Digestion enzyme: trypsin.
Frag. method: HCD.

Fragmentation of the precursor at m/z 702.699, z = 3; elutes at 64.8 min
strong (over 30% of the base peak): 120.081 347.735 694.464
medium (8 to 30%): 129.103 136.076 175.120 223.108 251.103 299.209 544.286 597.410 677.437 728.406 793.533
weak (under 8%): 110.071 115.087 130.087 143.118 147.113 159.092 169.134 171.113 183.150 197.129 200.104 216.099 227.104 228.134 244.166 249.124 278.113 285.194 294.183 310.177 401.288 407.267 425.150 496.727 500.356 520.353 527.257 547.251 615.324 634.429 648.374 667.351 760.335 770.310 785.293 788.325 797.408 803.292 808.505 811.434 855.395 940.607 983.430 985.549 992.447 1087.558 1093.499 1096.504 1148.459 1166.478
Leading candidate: SYIGM[Oxidation]GYYNTFVPPVILR [99%]
Chemical formula: C100H148N22O26S; Calculated monoisotopic mass: 2105.0656 Da; Explained intensity: 73%; Bond coverage: 9 of 17; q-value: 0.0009; Order taken from the database: S1-Y2, I3-Y7, Y8-T10
Ion assignments: 694.464 y6 | 120.081 immonium F | 347.735 y6²⁺ | 136.076 immonium Y | 597.410 y5 | 223.108 a2 | 793.533 y7 | 251.103 b2 | 175.120 y1 | 299.209 y5²⁺ | 677.437 y6-NH3 | 940.607 y8 | 143.118 int. IG-CO | 197.129 int. VP | 407.267 int. PPVI | 294.183 int. VPP | 500.356 y4 | 401.288 y3 | 169.134 int. VP-CO | 171.113 int. IG | 788.325 b7 | 1166.478 b10 | 216.099 int. NT | 249.124 int. TF | 520.353 int. PPVIL | 278.113 int. YN | 760.335 a7 | 425.150 int. GM[Oxidation]GY